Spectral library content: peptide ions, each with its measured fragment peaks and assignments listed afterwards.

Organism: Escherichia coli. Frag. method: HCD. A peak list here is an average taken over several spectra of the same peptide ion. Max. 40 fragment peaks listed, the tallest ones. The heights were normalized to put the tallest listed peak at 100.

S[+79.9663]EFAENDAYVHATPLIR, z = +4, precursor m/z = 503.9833
301.777	12	?
315.129	9	internal AEN
327.202	10	y(6)-17^2
364.150	20	?
384.151	7	?
402.161	6	?
435.187	8	?
455.188	16	?
473.198	10	?
498.339	29	y(4)
581.304	9	?
586.284	7	?
599.387	17	y(5)
670.424	28	y(6)
685.364	8	y(12)^2
710.346	9	?
749.885	11	y(13)^2
750.387	14	y(13)^2 13C
768.388	9	?
785.403	18	y(14)^2
797.378	40	?
807.483	54	y(7)
858.938	12	y(15)^2
859.440	18	y(15)^2 13C
879.499	73	?
879.968	12	?
880.448	18	?
896.447	25	?
906.551	24	y(8)
966.976	33	?
967.477	46	?
997.494	43	?
1069.615	15	y(9)
1110.578	30	?
1140.655	11	y(10)
1181.614	11	?
1255.679	6	y(11)
1268.649	17	?
1369.718	8	y(12)
1582.770	100	?
ID confidence: very high

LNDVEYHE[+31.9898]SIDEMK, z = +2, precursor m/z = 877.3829
129.102	12	y(1)-18
130.087	8	y(1)-17
136.076	11	Imm-Y
147.113	13	y(1)
171.113	7	?
175.119	11	?
183.113	16	?
187.108	14	?
211.108	14	b(2)-17
228.135	33	b(2)
230.077	20	internal ND
249.160	7	?
278.153	15	y(2)
284.124	7	?
302.529	9	?
326.135	12	b(3)-17
329.146	13	internal NDV
343.161	100	b(3)
379.198	9	?
389.185	12	y(3)-18
397.208	24	?
407.197	15	y(3)
414.235	16	a(4)
442.230	9	b(4)
444.151	7	internal YHE[+31.9898]-18
462.159	7	internal YHE[+31.9898]
522.223	28	y(4)
635.309	8	y(5)
694.284	10	?
722.340	15	y(6)
793.353	8	?
851.380	11	?
949.440	12	?
1020.431	21	y(8)
1102.586	9	?
1183.494	45	y(9)
1294.532	13	y(10)-18
1312.540	47	y(10)
1411.603	10	y(11)
1526.630	12	y(12)
ID confidence: very high

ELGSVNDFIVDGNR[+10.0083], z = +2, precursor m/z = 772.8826
90.095	23	?
101.071	12	?
102.055	16	a(1)
110.071	42	?
117.066	17	?
120.081	42	Imm-F
129.066	10	?
129.102	26	?
136.075	39	?
137.116	21	?
141.102	13	?
159.091	9	?
167.092	10	?
167.103	9	?
169.097	10	?
175.119	17	?
183.149	16	?
185.127	43	y(1)
185.164	25	internal IV-28
197.128	40	?
199.180	13	?
201.123	13	?
211.144	10	?
213.159	32	internal IV
215.139	51	a(2)
225.123	37	b(2)-18
226.117	12	?
243.133	10	b(2)
351.165	22	?
356.191	100	y(3)
369.176	13	b(4)-18
377.145	14	internal NDF
471.217	18	y(4)
570.286	29	y(5)
683.370	22	y(6)
830.437	32	y(7)
945.463	11	y(8)
1017.529	10	?
1059.506	22	y(9)
1118.575	10	?
ID confidence: very high